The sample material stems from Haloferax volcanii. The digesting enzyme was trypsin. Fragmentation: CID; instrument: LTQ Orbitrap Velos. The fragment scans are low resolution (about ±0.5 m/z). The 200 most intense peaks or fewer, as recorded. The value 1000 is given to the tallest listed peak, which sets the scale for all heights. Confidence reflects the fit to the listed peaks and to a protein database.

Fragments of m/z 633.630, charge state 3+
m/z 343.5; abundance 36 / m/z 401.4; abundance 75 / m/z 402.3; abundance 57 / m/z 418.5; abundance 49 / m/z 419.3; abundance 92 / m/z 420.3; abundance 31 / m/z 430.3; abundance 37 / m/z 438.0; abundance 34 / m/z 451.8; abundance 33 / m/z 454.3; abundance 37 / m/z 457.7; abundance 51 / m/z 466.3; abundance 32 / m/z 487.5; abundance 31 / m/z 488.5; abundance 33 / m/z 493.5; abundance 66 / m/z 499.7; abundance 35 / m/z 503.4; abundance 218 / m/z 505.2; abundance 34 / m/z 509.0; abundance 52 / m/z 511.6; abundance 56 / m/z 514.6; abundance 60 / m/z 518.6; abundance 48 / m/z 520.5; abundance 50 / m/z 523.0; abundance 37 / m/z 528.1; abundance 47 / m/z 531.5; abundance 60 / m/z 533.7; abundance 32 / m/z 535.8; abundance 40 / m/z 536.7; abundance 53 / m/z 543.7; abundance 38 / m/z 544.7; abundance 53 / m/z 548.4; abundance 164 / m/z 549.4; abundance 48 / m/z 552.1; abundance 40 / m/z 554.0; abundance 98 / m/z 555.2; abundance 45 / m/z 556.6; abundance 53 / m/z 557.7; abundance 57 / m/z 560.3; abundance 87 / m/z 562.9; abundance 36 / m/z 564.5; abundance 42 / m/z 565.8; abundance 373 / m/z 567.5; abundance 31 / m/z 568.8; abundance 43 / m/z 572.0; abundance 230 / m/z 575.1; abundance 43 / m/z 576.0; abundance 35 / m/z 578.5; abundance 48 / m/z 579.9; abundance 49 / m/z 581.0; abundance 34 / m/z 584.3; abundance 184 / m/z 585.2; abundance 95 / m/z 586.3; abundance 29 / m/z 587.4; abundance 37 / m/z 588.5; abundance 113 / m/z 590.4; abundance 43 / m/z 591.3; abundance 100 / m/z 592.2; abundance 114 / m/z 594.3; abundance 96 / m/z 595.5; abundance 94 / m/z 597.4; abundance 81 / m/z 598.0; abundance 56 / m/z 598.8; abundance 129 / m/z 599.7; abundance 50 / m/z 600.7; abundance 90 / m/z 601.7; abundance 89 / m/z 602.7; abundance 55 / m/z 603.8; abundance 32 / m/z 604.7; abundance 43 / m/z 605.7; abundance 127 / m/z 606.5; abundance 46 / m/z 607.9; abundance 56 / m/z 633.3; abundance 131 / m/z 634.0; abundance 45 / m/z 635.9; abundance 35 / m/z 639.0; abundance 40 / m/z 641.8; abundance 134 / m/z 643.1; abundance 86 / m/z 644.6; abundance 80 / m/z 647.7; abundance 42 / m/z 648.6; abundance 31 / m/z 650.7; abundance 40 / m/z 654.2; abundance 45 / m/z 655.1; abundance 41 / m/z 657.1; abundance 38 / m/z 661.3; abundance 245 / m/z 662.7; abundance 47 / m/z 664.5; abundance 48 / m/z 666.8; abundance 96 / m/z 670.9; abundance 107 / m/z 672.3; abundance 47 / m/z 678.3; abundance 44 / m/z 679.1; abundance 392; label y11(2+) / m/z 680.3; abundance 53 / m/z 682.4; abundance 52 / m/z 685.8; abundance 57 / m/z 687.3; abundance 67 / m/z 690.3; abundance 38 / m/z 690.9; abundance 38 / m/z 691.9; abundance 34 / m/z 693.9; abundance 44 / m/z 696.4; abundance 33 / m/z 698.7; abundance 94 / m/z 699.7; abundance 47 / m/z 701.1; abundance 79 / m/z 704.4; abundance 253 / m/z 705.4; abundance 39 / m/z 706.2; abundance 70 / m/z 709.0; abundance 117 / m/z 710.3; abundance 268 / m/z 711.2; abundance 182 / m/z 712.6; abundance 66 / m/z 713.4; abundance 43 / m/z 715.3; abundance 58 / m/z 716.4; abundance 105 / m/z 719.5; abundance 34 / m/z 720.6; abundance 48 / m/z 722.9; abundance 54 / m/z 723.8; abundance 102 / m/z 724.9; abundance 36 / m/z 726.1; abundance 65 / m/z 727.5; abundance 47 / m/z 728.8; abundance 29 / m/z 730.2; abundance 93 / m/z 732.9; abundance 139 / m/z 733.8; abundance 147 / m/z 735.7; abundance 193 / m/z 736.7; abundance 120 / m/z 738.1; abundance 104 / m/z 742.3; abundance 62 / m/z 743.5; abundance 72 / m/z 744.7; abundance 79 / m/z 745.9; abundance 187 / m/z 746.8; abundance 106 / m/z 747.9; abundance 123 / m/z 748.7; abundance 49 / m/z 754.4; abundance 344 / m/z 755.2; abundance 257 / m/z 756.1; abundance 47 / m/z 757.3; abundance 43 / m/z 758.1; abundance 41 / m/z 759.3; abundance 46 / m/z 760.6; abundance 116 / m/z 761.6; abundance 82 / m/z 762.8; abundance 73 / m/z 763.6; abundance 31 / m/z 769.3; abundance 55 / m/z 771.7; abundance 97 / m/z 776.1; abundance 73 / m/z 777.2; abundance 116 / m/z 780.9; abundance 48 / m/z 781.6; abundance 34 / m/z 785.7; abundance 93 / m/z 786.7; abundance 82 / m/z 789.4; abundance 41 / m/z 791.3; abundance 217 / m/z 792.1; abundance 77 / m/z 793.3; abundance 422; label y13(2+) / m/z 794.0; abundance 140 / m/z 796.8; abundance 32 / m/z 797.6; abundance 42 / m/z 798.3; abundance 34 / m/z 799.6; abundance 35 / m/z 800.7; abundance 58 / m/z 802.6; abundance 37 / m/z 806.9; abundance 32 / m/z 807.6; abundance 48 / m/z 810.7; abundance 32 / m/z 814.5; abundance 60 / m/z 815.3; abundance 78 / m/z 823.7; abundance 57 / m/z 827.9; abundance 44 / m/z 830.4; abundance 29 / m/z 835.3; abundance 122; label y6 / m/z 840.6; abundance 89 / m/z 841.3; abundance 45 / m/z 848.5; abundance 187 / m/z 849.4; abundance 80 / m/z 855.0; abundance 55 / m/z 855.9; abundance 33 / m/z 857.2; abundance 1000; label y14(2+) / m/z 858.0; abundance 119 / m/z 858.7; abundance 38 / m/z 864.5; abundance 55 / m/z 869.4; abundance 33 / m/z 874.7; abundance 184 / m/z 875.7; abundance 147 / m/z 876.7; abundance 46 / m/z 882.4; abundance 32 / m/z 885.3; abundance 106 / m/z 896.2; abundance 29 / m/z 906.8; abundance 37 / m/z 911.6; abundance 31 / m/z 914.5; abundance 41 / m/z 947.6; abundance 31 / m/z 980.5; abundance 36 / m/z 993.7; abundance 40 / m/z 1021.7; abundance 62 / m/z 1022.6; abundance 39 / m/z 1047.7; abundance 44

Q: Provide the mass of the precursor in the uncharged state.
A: 1897.868 Da, i.e. (m/z − 1.00728) × 3.

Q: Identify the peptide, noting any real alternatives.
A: SVQDLSSALYHDYNMR, probability 95%

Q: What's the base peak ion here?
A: m/z 857.2 is assigned as y14(2+), that is, the last 14 residues (QDLSSALYHDYNMR), charge 2+.

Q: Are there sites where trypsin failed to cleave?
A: Missed cleavages: none.

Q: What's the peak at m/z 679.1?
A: m/z 679.1 is y11(2+): the last 11 residues (SSALYHDYNMR), charge 2+.